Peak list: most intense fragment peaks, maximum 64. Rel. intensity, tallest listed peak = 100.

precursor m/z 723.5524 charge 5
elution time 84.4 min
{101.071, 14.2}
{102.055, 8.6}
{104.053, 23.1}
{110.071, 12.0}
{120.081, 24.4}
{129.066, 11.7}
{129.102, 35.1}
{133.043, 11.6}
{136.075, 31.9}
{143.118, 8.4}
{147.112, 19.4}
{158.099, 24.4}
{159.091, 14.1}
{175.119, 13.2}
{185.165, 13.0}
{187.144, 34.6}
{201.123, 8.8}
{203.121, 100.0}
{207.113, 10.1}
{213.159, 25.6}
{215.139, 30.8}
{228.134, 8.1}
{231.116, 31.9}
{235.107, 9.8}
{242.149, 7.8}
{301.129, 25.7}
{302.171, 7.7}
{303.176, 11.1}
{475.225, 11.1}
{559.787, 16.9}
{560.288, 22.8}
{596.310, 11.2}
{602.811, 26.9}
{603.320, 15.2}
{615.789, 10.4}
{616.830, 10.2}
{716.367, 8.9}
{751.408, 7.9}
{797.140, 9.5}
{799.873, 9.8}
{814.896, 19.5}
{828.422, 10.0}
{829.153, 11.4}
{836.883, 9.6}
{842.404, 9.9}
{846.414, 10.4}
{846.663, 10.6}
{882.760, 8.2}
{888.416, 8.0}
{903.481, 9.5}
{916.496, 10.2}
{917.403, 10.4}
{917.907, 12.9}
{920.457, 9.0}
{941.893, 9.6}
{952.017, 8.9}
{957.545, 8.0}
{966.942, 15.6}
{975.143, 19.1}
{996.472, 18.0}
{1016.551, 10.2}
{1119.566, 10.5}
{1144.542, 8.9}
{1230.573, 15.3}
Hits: {"MVAGANFYIVGRDPAGMPHPETGKDLYEPSHGAK picked at isotope +1": "45%", "MVAGAN(deam)FYIVGRDPAGMPHPETGKDLYEPSHGAK": "15%", "anything else": "40%"}
The extra dalton could be deamidation or an isotope peak.
Observed mass: 3612.726 Da (M+1 peak)
Peak annotations, assuming the first:
{101.071, 14.2} "?"
{102.055, 8.6} "immonium E"
{104.053, 23.1} "immonium M"
{110.071, 12.0} "immonium H"
{120.081, 24.4} "immonium F"
{129.066, 11.7} "?"
{129.102, 35.1} "y1-H2O"
{133.043, 11.6} "?"
{136.075, 31.9} "immonium Y"
{143.118, 8.4} "?"
{147.112, 19.4} "y1"
{158.099, 24.4} "?"
{159.091, 14.1} "?"
{175.119, 13.2} "?"
{185.165, 13.0} "?"
{187.144, 34.6} "?"
{201.123, 8.8} "y2-NH3"
{203.121, 100.0} "a2"
{207.113, 10.1} "?"
{213.159, 25.6} "?"
{215.139, 30.8} "?"
{228.134, 8.1} "int VAG"
{231.116, 31.9} "b2"
{235.107, 9.8} "?"
{242.149, 7.8} "?"
{301.129, 25.7} "?"
{302.171, 7.7} "?"
{303.176, 11.1} "?"
{475.225, 11.1} "?"
{559.787, 16.9} "?"
{560.288, 22.8} "?"
{596.310, 11.2} "y6"
{602.811, 26.9} "?"
{603.320, 15.2} "?"
{615.789, 10.4} "?"
{616.830, 10.2} "?"
{716.367, 8.9} "?"
{751.408, 7.9} "?"
{797.140, 9.5} "?"
{799.873, 9.8} "?"
{814.896, 19.5} "y15^2"
{828.422, 10.0} "?"
{829.153, 11.4} "?"
{836.883, 9.6} "?"
{842.404, 9.9} "?"
{846.414, 10.4} "?"
{846.663, 10.6} "?"
{882.760, 8.2} "y25^3"
{888.416, 8.0} "y8"
{903.481, 9.5} "?"
{916.496, 10.2} "?"
{917.403, 10.4} "?"
{917.907, 12.9} "?"
{920.457, 9.0} "y26^3"
{941.893, 9.6} "?"
{952.017, 8.9} "?"
{957.545, 8.0} "?"
{966.942, 15.6} "?"
{975.143, 19.1} "?"
{996.472, 18.0} "?"
{1016.551, 10.2} "?"
{1119.566, 10.5} "?"
{1144.542, 8.9} "?"
{1230.573, 15.3} "?"

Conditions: Origin (species): Homo sapiens. The proteins were cleaved with trypsin. Fragmented using HCD.